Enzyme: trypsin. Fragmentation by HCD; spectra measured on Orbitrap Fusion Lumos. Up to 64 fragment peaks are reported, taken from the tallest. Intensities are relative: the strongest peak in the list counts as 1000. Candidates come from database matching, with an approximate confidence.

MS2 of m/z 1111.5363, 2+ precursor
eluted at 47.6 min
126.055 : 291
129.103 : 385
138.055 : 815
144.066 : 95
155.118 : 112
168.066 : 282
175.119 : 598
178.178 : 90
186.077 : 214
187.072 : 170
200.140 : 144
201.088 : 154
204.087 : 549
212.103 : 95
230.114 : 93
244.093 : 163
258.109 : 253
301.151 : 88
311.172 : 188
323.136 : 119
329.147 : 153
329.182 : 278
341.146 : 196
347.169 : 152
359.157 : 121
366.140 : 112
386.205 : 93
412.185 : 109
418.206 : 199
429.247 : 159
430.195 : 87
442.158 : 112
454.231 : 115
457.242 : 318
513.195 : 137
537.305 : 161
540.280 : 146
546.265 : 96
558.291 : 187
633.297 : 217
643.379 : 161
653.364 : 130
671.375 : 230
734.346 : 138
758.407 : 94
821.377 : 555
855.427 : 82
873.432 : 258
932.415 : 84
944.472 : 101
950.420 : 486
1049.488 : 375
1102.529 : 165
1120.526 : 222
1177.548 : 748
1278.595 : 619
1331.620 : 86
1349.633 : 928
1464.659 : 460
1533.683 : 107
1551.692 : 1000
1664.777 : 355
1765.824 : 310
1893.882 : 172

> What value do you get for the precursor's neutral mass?
2221.058 Da, found by subtracting 1.00728 from the m/z and multiplying the difference by 2.

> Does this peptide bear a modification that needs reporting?
Yes, namely deamidation on N9.

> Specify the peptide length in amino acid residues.
A total of 23 residues.

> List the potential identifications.
KAEGATLSN[Deamidated]ATGAVESTSQAGDR
Match confidence: 99%
Alternative assignments: none close

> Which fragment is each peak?
175.119  y1
347.169  y3
418.206  y4
546.265  y5
633.297  y6
734.346  y7
821.377  y8
950.420  y9
1049.488  y10
1120.526  y11
1177.548  y12
1278.595  y13
1349.633  y14
1464.659  y15
1551.692  y16
1664.777  y17
1765.824  y18
1893.882  y20
200.140  b2
329.182  b3
386.205  b4
457.242  b5
558.291  b6
671.375  b7
758.407  b8
873.432  b9
944.472  b10
932.415  y9-H2O
1331.620  y14-H2O
1533.683  y16-H2O
311.172  b3-H2O
540.280  b6-H2O
653.364  b7-H2O
855.427  b9-H2O
429.247  a5
643.379  a7
187.072  internal-EG
201.088  internal-AE
212.103  internal-GAT-H2O
230.114  internal-GAT
244.093  internal-AGD
258.109  internal-AEG
301.151  internal-ATGA
329.147  internal-AEGA
359.157  internal-EGAT

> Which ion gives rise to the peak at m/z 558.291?
The peak at m/z 558.291 is assigned to b6, which represents the first 6 residues (KAEGAT), charge 1+.

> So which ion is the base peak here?
Peak at m/z 1551.692, assigned y16: the last 16 residues (SNATGAVESTSQAGDR), charge 1+.